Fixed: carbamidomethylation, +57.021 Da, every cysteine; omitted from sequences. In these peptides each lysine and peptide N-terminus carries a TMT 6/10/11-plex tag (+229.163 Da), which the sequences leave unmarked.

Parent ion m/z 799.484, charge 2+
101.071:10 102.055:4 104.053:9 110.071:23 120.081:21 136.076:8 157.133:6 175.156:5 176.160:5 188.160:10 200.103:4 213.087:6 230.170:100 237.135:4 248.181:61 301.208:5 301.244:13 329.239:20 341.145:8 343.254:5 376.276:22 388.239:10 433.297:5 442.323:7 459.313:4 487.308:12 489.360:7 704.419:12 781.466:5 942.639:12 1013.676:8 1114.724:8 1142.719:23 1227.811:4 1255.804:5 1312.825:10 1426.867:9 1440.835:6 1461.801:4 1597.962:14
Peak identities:
ion	m/z
y1 +K	376.276
y2 +I	489.360
y4 +YE	781.466
b1 +V	329.239
b2 +L	442.323
b4 +FD	704.419
a1	301.244
precursor	1597.962
imm E	102.055
imm F	120.081
imm Y	136.076
whole tag	230.170
Suggested sequence: VLFDIYEIK
Confidence: 99%
Modifications: only the fixed ones; Theoretical neutral mass: 1596.9533 Da; Matched intensity: 45%; Bonds covered: 6 of 8; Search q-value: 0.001; Protein match: Annexin A11 (ANXA11, P50995); Precursor neutral mass: 1596.953 Da; Stretches of unproven order: F3-D4, Y6-E7

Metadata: Organism of origin: Homo sapiens. Experimental condition: material: esophageal biopsy; multiplexed: Barrett's esophagus, paired adjacent normal and non-Barrett's control biopsies. Enzymatic digestion was performed using trypsin. Acquisition was done on Q Exactive HF-X. Fragment peaks have been charge-reduced to 1+ wherever their charge could be determined.